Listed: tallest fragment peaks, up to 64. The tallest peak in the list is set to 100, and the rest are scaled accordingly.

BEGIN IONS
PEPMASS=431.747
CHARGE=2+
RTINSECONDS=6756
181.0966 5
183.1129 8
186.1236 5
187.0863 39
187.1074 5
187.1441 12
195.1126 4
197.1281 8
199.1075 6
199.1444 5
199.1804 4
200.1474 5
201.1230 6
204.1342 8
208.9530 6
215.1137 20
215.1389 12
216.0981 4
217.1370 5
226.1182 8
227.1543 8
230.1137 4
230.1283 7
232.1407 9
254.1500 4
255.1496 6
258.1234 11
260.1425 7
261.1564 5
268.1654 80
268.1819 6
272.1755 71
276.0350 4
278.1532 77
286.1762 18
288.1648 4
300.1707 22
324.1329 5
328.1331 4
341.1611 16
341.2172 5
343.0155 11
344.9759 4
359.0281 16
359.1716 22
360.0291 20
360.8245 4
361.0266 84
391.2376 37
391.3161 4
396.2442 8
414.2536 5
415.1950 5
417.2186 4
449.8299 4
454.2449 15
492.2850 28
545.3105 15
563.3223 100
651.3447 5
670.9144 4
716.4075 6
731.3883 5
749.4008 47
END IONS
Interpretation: LWATLMK
Confidence: 0.99
Other contenders: none
PTMs: none | Intensity explained: 61% | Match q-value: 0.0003 | Protein's organism: Chlorobaculum tepidum | Residues the ladder does not order: M6-K7
What each peak is: 187.14 is int(TL-CO); 197.13 is int(TL-H2O); 215.14 is int(TL); 230.13 is int(WA-CO); 258.12 is int(WA); 260.14 is y2-H2O; 268.17 is int(ATL-H2O); 272.18 is a2; 278.15 is y2; 286.18 is int(ATL); 300.17 is b2; 341.16 is int(WAT-H2O); 359.17 is int(WAT); 391.24 is y3; 417.22 is int(ATLM); 454.24 is b4-H2O; 492.29 is y4; 545.31 is y5-H2O; 563.32 is y5; 731.39 is y6-H2O; 749.40 is y6

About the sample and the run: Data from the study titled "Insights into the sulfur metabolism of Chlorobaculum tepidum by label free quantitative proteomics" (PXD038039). The biological source of the sample is Chlorobaculum tepidum TLS. Sample conditions: material: whole cell lysate; time: 20 hours post incubation. Digestion was done with trypsin. The fragmentation method was HCD.